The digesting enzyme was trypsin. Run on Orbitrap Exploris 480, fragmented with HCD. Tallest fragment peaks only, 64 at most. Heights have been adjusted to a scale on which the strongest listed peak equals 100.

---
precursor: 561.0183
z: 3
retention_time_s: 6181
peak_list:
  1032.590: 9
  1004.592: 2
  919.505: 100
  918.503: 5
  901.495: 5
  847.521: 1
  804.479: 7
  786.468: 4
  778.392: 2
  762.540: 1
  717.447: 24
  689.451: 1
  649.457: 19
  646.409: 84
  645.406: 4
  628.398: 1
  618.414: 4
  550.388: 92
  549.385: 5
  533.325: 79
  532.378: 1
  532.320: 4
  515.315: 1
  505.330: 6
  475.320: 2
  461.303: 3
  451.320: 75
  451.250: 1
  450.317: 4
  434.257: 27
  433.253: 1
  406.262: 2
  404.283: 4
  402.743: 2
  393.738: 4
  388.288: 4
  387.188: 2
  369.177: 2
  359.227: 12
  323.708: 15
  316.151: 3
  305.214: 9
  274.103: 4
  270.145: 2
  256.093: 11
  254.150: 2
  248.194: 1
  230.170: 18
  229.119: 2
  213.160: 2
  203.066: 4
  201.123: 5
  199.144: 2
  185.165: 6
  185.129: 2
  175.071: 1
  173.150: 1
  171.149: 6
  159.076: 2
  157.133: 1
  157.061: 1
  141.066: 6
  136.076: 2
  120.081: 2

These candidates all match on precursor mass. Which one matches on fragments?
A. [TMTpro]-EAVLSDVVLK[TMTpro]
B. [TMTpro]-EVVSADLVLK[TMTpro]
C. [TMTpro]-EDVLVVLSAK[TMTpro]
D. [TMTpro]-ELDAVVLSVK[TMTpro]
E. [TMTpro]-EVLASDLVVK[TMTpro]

Answer: E

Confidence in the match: 99%
Peak annotations: 919.505: b6, 550.388: y2, 646.409: b3, 533.325: b2, 451.320: y1, 434.257: b1, 717.447: b4, 649.457: y3, 256.093: internal-ASD-18, 305.214: intact tag, 1032.590: b7, 804.479: b5, 141.066: internal-AS-18, 171.149: internal-VV-28, 185.165: internal-VL-28, 505.330: a2, 901.495: b6-18, 201.123: internal-DL-28, 274.103: internal-ASD, 203.066: internal-SD, 618.414: a3, 786.468: b5-18, 316.151: internal-SDL, 213.160: internal-VL, 185.129: internal-LA, 229.119: internal-DL, 387.188: internal-LASD, 159.076: internal-AS, 406.262: a1, 1004.592: a7, 199.144: internal-VV, 628.398: b3-18, 762.540: y4, 532.378: y2-18, 689.451: a4, 157.133: internal-LA-28, 515.315: b2-18, 175.071: internal-SD-28